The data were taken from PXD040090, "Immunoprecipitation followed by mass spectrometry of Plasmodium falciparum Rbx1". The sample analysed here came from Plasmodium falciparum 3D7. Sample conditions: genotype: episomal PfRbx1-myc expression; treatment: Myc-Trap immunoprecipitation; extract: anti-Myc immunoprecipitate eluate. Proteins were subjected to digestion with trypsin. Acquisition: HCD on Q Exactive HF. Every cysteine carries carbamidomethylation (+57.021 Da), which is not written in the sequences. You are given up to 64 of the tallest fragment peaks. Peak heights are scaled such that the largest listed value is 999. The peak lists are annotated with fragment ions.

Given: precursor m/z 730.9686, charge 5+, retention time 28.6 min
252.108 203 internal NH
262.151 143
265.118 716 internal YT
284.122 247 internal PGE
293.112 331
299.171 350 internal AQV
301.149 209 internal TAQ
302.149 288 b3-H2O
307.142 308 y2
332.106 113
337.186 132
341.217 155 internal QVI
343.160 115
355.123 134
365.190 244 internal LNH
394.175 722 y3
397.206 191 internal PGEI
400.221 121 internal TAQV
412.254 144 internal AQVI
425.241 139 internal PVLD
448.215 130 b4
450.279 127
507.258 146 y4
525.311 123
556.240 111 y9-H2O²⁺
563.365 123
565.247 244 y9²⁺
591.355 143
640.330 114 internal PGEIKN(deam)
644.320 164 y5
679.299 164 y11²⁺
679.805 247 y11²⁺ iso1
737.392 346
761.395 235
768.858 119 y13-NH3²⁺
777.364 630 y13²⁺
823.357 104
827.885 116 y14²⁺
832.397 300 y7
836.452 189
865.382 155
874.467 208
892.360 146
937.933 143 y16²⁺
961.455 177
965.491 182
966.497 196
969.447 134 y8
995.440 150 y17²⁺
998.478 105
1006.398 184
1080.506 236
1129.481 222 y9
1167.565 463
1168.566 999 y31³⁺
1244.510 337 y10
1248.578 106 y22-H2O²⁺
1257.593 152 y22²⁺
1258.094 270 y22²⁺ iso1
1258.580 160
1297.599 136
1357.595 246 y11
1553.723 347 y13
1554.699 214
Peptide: FTAQVIILNHPGEIKN(deam)GYTPVLDCHTSHISCK
Match confidence: 95%
Lower-ranked matches: none close
Chemical formula: C161H252N44O49S2; Calculated mass: 3649.8021 Da; Mass error: +1.2 ppm; Explained intensity: 66%; Bond coverage: 16 of 31; Source protein: Elongation factor 1-alpha (PF3D7_1357000, Q8I0P6); Position in protein: 326-357; Organism: Plasmodium falciparum